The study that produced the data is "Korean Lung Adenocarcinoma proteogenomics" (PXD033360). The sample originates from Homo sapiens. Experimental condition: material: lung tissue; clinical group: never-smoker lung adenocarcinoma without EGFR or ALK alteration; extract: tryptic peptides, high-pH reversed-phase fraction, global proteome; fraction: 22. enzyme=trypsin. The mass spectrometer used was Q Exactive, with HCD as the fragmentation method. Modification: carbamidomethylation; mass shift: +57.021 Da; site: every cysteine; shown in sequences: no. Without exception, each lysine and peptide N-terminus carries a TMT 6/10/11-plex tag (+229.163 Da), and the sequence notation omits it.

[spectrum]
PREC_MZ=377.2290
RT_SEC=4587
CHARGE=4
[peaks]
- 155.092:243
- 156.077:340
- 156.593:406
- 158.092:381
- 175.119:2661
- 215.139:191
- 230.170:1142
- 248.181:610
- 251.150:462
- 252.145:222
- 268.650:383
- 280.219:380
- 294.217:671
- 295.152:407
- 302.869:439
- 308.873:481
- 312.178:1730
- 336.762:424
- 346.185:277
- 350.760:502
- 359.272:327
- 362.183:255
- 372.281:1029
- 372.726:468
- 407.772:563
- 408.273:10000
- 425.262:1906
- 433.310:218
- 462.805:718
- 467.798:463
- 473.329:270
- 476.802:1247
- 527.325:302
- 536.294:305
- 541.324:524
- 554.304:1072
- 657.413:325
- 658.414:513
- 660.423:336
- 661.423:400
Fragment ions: y1 +R at 175.119, y2 +H at 312.178, y2++ at 156.593, y3 +L at 425.262, y4 +E at 554.304, y5++ +H at 346.185, b1++ +K at 294.217, b2++ +I at 350.760, b3++ +D at 408.273, b4++ +H at 476.802, b5++ +E at 541.324, y1-NH3 at 158.092, y2-NH3 at 295.152, y4-H2O at 536.294, y4-H2O++ at 268.650, b4-H2O++ at 467.798, parent-H2O++++ at 372.726, internal LH at 251.150, whole tag at 230.170
Sequences that fit:
#1 KIDHELHR [very high, 99%]
Mods: only the fixed ones
Formula: C61[13C]8H114N18[15N]2O17
Theoretical neutral mass: 1504.8880 Da
Precursor error: -0.7 ppm
From protein: Nesprin-2 (SYNE2, Q8WXH0)
Taxon: Homo sapiens
Order taken from the database: none